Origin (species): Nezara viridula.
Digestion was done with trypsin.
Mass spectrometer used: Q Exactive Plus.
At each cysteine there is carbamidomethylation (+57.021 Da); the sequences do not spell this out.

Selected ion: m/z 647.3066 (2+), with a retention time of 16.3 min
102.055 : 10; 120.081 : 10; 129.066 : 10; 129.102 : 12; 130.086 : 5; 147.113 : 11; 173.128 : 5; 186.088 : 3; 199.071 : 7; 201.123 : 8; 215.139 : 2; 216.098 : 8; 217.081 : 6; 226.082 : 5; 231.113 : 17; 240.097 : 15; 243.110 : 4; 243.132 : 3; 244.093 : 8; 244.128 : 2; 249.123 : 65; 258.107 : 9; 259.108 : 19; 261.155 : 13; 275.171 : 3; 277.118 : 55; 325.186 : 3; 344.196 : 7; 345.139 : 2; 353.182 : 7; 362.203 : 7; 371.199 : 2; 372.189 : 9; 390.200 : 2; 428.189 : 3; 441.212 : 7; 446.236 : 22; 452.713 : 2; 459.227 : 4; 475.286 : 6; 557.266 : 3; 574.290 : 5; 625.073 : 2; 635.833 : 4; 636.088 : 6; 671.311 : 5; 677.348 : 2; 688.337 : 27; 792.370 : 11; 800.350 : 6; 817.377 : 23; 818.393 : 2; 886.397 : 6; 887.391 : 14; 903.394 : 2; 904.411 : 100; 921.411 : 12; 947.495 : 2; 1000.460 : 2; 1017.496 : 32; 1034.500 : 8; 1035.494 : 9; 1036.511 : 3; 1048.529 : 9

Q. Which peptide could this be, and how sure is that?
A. EFISENQGQNK
Posterior probability: 0.99

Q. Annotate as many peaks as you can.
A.
102.055: a1
120.081: F immonium
129.102: y1-H2O
130.086: y1-NH3
147.113: y1
173.128: internal-IS-CO
186.088: internal-QG
199.071: internal-SE-H2O
201.123: internal-IS
216.098: internal-EN-CO
217.081: internal-SE
226.082: internal-EN-H2O
243.110: internal-NQ
244.093: internal-EN
244.128: y2-NH3
249.123: a2
259.108: b2-H2O
261.155: y2
277.118: b2
362.203: a3
372.189: b3-H2O
390.200: b3
428.189: internal-NQGQ
446.236: y4
452.713: y8++
459.227: b4-H2O
557.266: y5-NH3
574.290: y5
671.311: y6-NH3
688.337: y6
800.350: y7-NH3
817.377: y7
886.397: y8-H2O
887.391: b8-H2O
904.411: y8
1000.460: y9-NH3
1017.496: y9